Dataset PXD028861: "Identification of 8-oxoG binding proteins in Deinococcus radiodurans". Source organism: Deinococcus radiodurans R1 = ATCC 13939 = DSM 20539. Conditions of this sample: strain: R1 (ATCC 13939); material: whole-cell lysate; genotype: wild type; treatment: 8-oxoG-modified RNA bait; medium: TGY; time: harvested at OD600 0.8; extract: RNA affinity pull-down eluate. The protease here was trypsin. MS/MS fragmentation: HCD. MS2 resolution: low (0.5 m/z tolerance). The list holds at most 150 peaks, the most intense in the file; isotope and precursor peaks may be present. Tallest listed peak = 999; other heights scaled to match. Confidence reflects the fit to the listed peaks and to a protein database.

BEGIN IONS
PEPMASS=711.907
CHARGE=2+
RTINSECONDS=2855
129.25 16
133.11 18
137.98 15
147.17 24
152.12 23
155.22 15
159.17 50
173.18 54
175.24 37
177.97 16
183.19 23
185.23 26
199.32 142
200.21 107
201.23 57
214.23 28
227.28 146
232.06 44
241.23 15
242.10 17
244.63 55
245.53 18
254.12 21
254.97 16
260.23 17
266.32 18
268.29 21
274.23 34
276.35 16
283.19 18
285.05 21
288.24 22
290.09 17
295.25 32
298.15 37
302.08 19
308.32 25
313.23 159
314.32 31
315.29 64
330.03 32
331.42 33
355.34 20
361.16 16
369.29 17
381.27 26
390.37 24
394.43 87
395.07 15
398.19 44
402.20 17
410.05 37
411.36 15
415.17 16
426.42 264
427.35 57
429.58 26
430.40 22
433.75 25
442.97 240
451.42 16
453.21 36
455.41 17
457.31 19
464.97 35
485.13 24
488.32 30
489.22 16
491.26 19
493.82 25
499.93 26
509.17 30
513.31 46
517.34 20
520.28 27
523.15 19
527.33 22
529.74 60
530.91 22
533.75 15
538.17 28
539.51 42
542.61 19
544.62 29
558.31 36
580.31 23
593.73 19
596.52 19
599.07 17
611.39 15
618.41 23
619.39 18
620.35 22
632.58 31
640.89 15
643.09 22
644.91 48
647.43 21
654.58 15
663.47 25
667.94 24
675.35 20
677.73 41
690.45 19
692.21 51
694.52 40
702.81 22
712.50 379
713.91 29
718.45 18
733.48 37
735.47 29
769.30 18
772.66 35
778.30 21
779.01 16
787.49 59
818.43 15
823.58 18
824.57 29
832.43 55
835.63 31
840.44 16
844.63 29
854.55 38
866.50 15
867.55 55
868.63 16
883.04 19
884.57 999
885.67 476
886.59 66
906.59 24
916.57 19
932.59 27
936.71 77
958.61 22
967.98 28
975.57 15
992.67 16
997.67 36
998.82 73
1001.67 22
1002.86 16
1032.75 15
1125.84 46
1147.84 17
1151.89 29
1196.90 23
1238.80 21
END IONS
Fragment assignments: 175.24 (y1 +R), 394.43 (y8++), 884.57 (y9 +P), 442.97 (y9++), 997.67 (y10 +I), 1125.84 (y11 +Q), 227.28 (b2 +II), 426.42 (b4 +AQ), 539.51 (b5 +I), 733.48 (b7 +PP), 932.59 (b10 +AGA), 867.55 (y9-NH3), 618.41 (b6-H2O), 844.63 (b9-NH3), 1001.67 (b11-H2O), 199.32 (a2), 427.35 (b4 isotope), 868.63 (y9-NH3 isotope), 885.67 (y9 isotope), 1002.86 (b11-H2O isotope)
Match: IIAQIPPAGASTQR
Match confidence: near certain, 99%
Close rivals: -
Modifications: none | Molecular formula: C62H107N19O19 | Calculated mass: 1421.7991 Da | Backbone bonds with an ion: 8 of 13 | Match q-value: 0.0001 | Protein: PASTA domain-containing protein (DR_0350, Q9RXG3) | Precursor neutral mass: 1421.799 Da